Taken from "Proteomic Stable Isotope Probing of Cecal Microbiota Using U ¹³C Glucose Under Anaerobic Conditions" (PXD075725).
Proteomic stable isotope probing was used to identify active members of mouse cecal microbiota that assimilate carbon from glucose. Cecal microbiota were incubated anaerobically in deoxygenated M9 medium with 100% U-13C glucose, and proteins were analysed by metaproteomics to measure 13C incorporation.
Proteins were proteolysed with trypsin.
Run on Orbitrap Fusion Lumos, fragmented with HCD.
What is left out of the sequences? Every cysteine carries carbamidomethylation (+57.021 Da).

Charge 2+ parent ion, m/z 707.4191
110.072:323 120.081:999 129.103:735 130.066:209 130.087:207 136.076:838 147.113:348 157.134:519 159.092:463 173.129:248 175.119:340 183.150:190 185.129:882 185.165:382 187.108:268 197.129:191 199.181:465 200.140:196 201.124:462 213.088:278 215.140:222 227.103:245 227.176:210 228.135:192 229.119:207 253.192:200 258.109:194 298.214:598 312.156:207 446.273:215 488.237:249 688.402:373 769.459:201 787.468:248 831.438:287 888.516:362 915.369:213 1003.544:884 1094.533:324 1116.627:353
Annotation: 175.119 = y1 +R, 446.273 = y4 +GTI, 688.402 = y6 +EI, 787.468 = y7 +V, 888.516 = y8 +T, 1003.544 = y9 +D, 1116.627 = y10 +I, 185.129 = b2 +IA, 298.214 = b3 +L, 769.459 = y7-H2O, 157.134 = a2
Likeliest peptide: IALIDTVEIGTIR, probability 99%
PTMs: none; Chemical formula: C63H112N16O20; Monoisotopic mass: 1412.8239 Da; Intensity explained: 34%; Bond coverage: 8 of 12; Precursor neutral mass: 1412.824 Da